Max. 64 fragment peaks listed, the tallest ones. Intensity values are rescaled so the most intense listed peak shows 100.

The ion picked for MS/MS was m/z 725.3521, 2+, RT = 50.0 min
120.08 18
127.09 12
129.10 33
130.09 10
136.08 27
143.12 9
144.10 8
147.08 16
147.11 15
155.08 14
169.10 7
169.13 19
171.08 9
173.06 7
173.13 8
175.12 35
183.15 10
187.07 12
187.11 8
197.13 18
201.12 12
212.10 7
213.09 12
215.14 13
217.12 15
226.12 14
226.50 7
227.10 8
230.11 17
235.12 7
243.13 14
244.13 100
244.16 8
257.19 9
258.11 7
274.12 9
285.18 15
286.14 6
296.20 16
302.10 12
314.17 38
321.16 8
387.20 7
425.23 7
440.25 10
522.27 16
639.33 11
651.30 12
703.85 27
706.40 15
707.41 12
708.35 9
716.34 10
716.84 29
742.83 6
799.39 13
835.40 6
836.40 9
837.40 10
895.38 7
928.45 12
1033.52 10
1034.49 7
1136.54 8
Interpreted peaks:
- 175.12: y1
- 522.27: y4
- 651.30: y5
- 895.38: y7
- 639.33: y10^2
- 173.06: b1
- 286.14: b2
- 799.39: b6
- 928.45: b7
- 716.34: precursor-H2O^2
- 716.84: precursor-NH3^2
- 136.08: immonium Y
Rank 1: [Carbamyl]-EIIREDEPYSR
Conf.: 0.80

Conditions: Sample species: Sporothrix sp. The sample was digested using trypsin. Spectra were recorded on Orbitrap Exploris 480 using HCD fragmentation.